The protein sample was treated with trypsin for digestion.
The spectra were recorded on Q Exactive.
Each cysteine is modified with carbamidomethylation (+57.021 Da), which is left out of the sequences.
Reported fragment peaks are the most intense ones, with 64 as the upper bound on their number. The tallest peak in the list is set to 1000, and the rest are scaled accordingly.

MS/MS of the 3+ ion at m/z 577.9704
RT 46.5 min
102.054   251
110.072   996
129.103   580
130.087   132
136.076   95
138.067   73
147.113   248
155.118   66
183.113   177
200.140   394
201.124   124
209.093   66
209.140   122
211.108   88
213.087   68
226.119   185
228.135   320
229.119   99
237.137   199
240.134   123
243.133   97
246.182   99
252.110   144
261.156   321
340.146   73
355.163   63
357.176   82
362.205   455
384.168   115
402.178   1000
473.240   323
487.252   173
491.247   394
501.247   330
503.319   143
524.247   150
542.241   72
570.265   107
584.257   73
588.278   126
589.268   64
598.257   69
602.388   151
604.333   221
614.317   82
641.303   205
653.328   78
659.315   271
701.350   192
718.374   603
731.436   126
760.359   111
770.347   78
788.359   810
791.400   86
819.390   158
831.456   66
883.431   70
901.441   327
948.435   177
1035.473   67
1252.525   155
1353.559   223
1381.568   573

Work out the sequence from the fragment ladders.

Converting the precursor at m/z 577.9704 (3+) to neutral mass gives 1730.889 Da.

y ladder from the C-terminus, baseline water + proton = 19.018:
y1 147.113: +128.095 = K
y2 261.156: +114.043 = N
y3 362.205: +101.049 = T
y4 491.247: +129.042 = E
y5 604.333: +113.086 = L/I
y6 718.374: +114.041 = N
y7 831.456: +113.082 = L/I
Final y -> MH+: 900.44 = a stretch of undetermined residues

Series: b; read from: N-terminus; start: a proton (1.007):
b ion 402.178: +401.171 = a stretch of undetermined residues
b ion 501.247: +99.069 = V
b ion 588.278: +87.031 = S
b ion 659.315: +71.037 = A
b ion 788.359: +129.044 = E
b ion 901.441: +113.082 = L/I

So far the sequence reads [gap 401.171]VSAELLNLETNK, with masses in place of the unread parts. I and L are not distinguished.

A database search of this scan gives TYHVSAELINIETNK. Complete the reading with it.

TYH weighs 401.170, for the gap of 401.171.
The whole peptide comes to 1730.884 Da, against 1730.889 measured.

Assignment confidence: confident
Fragment ions: 102.05 = E immonium; 110.07 = H immonium; 129.10 = y1-H2O; 130.09 = y1-NH3; 136.08 = Y immonium; 147.11 = y1; 200.14 = internal IN-CO; 209.14 = internal HV-CO; 228.14 = internal IN; 237.14 = internal HV; 243.13 = internal EL; 261.16 = y2; 357.18 = internal NIE; 362.21 = y3; 384.17 = b3-H2O; 402.18 = b3; 473.24 = y4-H2O; 491.25 = y4; 501.25 = b4; 570.27 = b5-H2O; 588.28 = b5; 604.33 = y5; 641.30 = b6-H2O; 659.32 = b6; 701.35 = y6-NH3; 718.37 = y6; 760.36 = a7; 770.35 = b7-H2O; 788.36 = b7; 831.46 = y7; 883.43 = b8-H2O; 901.44 = b8
Looks chimeric with: HNM[Oxidation]ILGHESCGEVVEVGSLVK/4 at m/z 578.29, with 246.18 = y2; 252.11 = b2; 503.32 = y5; 602.39 = y6; 731.44 = y7; 819.39 = b7; 948.44 = b8; 1035.47 = b9; 1252.53 = b11; 1381.57 = b12